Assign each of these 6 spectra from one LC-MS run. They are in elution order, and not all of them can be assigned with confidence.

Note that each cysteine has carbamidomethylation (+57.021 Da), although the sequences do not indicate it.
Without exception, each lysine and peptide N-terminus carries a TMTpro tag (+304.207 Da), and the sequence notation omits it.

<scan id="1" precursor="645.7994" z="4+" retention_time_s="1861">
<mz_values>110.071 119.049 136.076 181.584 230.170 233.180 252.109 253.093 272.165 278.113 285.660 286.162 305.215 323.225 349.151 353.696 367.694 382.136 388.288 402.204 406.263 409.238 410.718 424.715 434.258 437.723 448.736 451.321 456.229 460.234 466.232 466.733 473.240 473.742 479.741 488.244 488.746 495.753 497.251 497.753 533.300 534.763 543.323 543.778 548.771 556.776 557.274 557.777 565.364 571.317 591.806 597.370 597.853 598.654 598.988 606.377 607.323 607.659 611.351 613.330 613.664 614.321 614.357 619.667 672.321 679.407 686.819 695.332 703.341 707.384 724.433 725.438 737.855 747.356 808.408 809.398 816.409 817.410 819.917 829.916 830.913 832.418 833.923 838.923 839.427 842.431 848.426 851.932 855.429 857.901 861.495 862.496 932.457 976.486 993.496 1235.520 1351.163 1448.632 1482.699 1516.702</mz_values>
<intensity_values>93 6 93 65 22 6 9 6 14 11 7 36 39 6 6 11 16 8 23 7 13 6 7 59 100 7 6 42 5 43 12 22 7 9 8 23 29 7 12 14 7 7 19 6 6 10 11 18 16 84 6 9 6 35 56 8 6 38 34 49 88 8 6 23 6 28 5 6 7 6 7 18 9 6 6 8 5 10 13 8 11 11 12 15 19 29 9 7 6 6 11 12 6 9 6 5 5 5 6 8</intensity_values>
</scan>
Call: EHYNAASS[+79.9663]NEYNHNNK
Conf.: weak
Other possibilities: EHYNAAS[+79.9663]SNEYNHNNK (very weak); EHYNAASSNEY[+79.9663]NHNNK (very weak)
Localization is not certain.
Marked peaks under the best match:
| m/z | ion |
|---|---|
| 110.071 | imm H |
| 136.076 | imm Y |
| 286.162 | b2^2 |
| 305.215 | tag ion |
| 349.151 | YNA internal |
| 367.694 | b3^2 |
| 406.263 | a1 |
| 424.715 | b4^2 |
| 434.258 | b1 |
| 451.321 | y1 |
| 460.234 | b5^2 |
| 495.753 | b6^2 |
| 543.323 | a2 |
| 565.364 | y2 |
| 571.317 | b2 |
| 679.407 | y3 |
| 703.341 | y9-98^2 |
| 848.426 | b4 |

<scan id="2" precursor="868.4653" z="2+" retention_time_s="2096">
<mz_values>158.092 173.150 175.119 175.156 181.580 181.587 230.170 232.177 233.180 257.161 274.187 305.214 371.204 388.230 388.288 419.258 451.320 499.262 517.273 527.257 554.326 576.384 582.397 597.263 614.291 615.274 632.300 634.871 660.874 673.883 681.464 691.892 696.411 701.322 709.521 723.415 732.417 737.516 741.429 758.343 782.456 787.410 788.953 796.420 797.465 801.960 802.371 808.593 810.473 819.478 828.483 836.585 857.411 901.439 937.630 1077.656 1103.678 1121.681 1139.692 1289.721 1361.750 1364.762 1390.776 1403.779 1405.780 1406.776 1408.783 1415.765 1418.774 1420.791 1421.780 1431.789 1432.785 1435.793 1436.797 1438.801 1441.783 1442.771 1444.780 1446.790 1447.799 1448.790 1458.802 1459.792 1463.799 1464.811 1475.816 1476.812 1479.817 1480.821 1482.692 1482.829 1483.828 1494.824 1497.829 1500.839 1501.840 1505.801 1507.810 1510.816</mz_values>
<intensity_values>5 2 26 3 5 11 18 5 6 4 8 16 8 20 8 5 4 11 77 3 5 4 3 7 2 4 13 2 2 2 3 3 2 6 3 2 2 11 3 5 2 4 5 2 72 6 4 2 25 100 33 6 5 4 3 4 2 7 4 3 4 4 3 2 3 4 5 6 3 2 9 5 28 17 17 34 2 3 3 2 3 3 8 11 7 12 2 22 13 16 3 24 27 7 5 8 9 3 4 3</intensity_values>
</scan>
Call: KVTS[+79.9663]DENVR
Conf.: very strong
Other possibilities: none
Marked peaks:
| m/z | ion |
|---|---|
| 158.092 | y1-17 |
| 175.119 | y1 |
| 257.161 | y2-17 |
| 274.187 | y2 |
| 305.214 | tag ion |
| 371.204 | y3-17 |
| 388.230 | y3 |
| 499.262 | y4-18 |
| 517.273 | y4 |
| 614.291 | y5-18 |
| 615.274 | y5-17 |
| 632.300 | y5 |
| 701.322 | y6-98 |
| 709.521 | a1 |
| 732.417 | b8-98^2 |
| 737.516 | b1 |
| 802.371 | y7-98 |
| 808.593 | a2 |
| 819.478 | prec-98^2 |
| 836.585 | b2 |
| 901.439 | y8-98 |
| 937.630 | b3 |
| 1121.681 | b5-98 |
| 1364.762 | b7-98 |

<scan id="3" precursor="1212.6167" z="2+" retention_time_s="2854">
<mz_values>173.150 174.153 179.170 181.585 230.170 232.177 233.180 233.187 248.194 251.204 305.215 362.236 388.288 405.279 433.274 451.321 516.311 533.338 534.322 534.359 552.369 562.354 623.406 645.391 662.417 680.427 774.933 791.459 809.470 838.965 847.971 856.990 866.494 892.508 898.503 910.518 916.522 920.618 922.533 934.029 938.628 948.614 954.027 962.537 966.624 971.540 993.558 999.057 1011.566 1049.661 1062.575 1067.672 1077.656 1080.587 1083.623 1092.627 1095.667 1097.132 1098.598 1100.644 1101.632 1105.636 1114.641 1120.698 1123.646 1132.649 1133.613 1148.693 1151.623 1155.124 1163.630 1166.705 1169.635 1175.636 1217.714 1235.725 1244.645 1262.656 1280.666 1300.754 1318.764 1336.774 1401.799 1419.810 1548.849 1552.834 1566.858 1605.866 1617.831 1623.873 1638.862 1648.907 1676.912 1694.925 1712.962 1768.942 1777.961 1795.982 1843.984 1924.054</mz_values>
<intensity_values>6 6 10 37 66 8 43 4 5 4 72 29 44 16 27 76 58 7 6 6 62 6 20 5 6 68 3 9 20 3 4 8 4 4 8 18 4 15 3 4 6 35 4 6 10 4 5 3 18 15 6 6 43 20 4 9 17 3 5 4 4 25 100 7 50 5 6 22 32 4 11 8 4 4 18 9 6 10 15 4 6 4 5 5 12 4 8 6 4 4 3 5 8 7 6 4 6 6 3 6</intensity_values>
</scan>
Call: GAT[+79.9663]KEAS[+79.9663]TTEGATK
Conf.: weak
Other possibilities: GAT[+79.9663]KEAST[+79.9663]TEGATK (very weak); GAT[+79.9663]KEASTT[+79.9663]EGATK (very weak)
Localization is not certain.
Marked peaks under the best match:
| m/z | ion |
|---|---|
| 305.215 | tag ion |
| 362.236 | b1 |
| 405.279 | a2 |
| 433.274 | b2 |
| 451.321 | y1 |
| 516.311 | b3-98 |
| 534.359 | y2-18 |
| 552.369 | y2 |
| 562.354 | KE internal |
| 623.406 | y3 |
| 662.417 | y4-18 |
| 680.427 | y4 |
| 791.459 | y5-18 |
| 809.470 | y5 |
| 856.990 | y11-98^2 |
| 892.508 | y6-18 |
| 910.518 | y6 |
| 948.614 | b4-98 |
| 993.558 | y7-18 |
| 1011.566 | y7 |
| 1077.656 | b5-98 |
| 1080.587 | y8-98 |
| 1148.693 | b6-98 |
| 1151.623 | y9-98 |
| 1163.630 | prec-98^2 |
| 1175.636 | b5 |
| 1280.666 | y10-98 |
| 1712.962 | y11-98 |

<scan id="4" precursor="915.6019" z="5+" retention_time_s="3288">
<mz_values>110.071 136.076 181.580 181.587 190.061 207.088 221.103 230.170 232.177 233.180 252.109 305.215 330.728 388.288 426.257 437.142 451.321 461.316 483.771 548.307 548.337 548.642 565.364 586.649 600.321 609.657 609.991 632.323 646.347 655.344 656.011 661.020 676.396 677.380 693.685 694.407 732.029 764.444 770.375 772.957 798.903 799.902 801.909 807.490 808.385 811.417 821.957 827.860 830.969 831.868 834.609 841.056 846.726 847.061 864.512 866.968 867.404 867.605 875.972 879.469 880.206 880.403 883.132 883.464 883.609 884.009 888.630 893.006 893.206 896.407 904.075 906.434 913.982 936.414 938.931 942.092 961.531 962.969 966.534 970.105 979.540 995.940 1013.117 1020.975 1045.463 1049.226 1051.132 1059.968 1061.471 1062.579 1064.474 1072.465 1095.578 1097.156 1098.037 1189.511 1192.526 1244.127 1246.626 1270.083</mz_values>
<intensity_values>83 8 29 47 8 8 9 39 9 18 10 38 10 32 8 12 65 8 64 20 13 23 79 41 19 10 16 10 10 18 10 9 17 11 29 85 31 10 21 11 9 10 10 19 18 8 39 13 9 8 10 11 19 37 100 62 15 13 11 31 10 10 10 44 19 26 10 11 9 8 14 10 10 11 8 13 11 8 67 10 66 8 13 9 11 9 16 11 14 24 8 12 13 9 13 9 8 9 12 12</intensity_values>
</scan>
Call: RNIYDEKDDS[+79.9663]HDDNDDGDNM[+15.9949]ENHM[+15.9949]NGIENK
Conf.: strong
Other possibilities: none
Marked peaks:
| m/z | ion |
|---|---|
| 110.071 | imm H |
| 136.076 | imm Y |
| 252.109 | NH internal |
| 305.215 | tag ion |
| 426.257 | b4^2 |
| 451.321 | y1 |
| 461.316 | b1 |
| 483.771 | b5^2 |
| 548.307 | b8^3 |
| 548.337 | y2-17 |
| 548.642 | b8^3 iso1 |
| 565.364 | y2 |
| 586.649 | b9^3 |
| 676.396 | y3-18 |
| 677.380 | y3-17 |
| 694.407 | y3 |
| 764.444 | b7^2 |
| 807.490 | y4 |
| 821.957 | b8^2 |
| 864.512 | y5 |
| 879.469 | b9^2 |
| 913.982 | b10-98^2 |
| 961.531 | y6-17 |
| 962.969 | b10^2 |
| 966.534 | b5 |
| 1095.578 | b6 |

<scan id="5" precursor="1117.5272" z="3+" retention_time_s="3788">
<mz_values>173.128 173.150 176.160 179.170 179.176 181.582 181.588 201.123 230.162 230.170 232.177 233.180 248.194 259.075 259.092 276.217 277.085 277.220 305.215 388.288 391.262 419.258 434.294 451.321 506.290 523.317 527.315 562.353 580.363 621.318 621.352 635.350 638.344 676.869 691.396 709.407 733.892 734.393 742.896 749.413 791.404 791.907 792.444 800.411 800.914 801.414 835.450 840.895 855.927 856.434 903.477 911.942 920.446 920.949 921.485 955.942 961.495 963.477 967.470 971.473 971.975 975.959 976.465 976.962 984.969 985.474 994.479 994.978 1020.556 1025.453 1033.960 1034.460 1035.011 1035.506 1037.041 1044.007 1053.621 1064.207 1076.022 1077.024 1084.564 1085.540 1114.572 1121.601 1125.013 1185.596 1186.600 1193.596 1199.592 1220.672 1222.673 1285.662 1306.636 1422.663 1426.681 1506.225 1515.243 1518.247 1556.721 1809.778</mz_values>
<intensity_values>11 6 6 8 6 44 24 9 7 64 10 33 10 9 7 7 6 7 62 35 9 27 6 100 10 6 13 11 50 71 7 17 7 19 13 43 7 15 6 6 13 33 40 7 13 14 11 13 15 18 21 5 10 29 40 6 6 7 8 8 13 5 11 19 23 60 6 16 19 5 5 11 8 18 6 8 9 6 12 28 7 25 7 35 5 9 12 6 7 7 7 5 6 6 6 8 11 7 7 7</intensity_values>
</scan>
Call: NSDKSET[+79.9663]NDEEEVTVEM[+15.9949]EEK
Conf.: strong
Other possibilities: none
Marked peaks:
| m/z | ion |
|---|---|
| 305.215 | tag ion |
| 391.262 | a1 |
| 419.258 | b1 |
| 434.294 | y1-17 |
| 451.321 | y1 |
| 506.290 | b2 |
| 527.315 | b4^2 |
| 562.353 | y2-18 |
| 580.363 | y2 |
| 621.318 | b3 |
| 635.350 | b6^2 |
| 676.869 | b7-98^2 |
| 691.396 | y3-18 |
| 709.407 | y3 |
| 733.892 | b8-98^2 |
| 791.404 | b9-98^2 |
| 792.444 | y4-64 |
| 855.927 | b10-98^2 |
| 856.434 | y4 |
| 920.446 | b11-98^2 |
| 921.485 | y5-64 |
| 967.470 | y5-18 |
| 984.969 | b12-98^2 |
| 1020.556 | y6-64 |
| 1025.453 | b12-17^2 |
| 1033.960 | b12^2 |
| 1034.460 | b12^2 iso1 |
| 1053.621 | b4 |
| 1084.564 | y6 |
| 1121.601 | y7-64 |
| 1125.013 | b14-18^2 |
| 1185.596 | y7 |
| 1186.600 | y7 iso1 |
| 1220.672 | y8-64 |

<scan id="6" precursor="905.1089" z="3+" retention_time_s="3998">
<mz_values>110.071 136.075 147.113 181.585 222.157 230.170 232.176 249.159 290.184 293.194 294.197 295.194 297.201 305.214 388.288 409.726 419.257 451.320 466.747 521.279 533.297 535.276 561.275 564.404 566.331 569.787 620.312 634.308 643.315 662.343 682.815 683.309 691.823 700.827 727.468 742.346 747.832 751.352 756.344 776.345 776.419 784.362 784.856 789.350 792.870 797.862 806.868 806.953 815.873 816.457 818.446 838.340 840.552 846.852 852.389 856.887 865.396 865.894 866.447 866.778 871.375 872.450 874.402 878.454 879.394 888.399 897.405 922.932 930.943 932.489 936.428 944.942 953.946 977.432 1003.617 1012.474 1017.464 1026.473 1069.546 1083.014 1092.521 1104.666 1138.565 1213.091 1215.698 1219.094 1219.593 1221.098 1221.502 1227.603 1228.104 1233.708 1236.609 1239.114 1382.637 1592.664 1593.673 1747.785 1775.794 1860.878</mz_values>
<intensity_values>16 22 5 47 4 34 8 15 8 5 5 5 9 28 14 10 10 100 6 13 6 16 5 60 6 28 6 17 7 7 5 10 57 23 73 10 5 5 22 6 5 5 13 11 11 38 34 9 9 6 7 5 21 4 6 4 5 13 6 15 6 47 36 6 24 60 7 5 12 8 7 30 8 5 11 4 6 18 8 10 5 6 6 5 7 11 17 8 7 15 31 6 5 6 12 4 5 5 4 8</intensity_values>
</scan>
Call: NNERNHS[+79.9663]EDETYIYIK
Conf.: very strong
Other possibilities: none
Marked peaks:
| m/z | ion |
|---|---|
| 110.071 | imm H |
| 136.075 | imm Y |
| 305.214 | tag ion |
| 409.726 | b4^2 |
| 419.257 | b1 |
| 451.320 | y1 |
| 466.747 | b5^2 |
| 533.297 | b2 |
| 535.276 | b6^2 |
| 564.404 | y2 |
| 569.787 | b7-98^2 |
| 634.308 | b8-98^2 |
| 662.343 | b3 |
| 691.823 | b9-98^2 |
| 727.468 | y3 |
| 756.344 | b10-98^2 |
| 806.868 | b11-98^2 |
| 818.446 | b4 |
| 840.552 | y4 |
| 846.852 | b11-18^2 |
| 872.450 | prec-98^3 |
| 888.399 | b12-98^2 |
| 932.489 | b5 |
| 944.942 | b13-98^2 |
| 1003.617 | y5 |
| 1069.546 | b6 |
| 1083.014 | b15-98^2 |
| 1104.666 | y6 |
| 1138.565 | b7-98 |
| 1215.698 | y7-18 |
| 1233.708 | y7 |
| 1382.637 | b9-98 |
| 1775.794 | b12-98 |

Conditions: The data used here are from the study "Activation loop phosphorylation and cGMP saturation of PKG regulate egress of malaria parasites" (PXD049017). The sample was sourced from Plasmodium falciparum 3D7. Sample conditions: strain: 3D7; material: schizonts; treatment: compound 2 for 2 h then washout for 15 min; extract: phosphopeptides (SMOAC TiO2 and Fe-NTA), high pH reversed-phase fraction; tmt mix: PKG-GFP control, pkg T695A and pkg T695E lines (rapamycin treated), 3 biological x 2 technical replicates; fraction: 4. Cleaved with trypsin. Fragment spectra were generated by HCD and measured on Orbitrap Eclipse.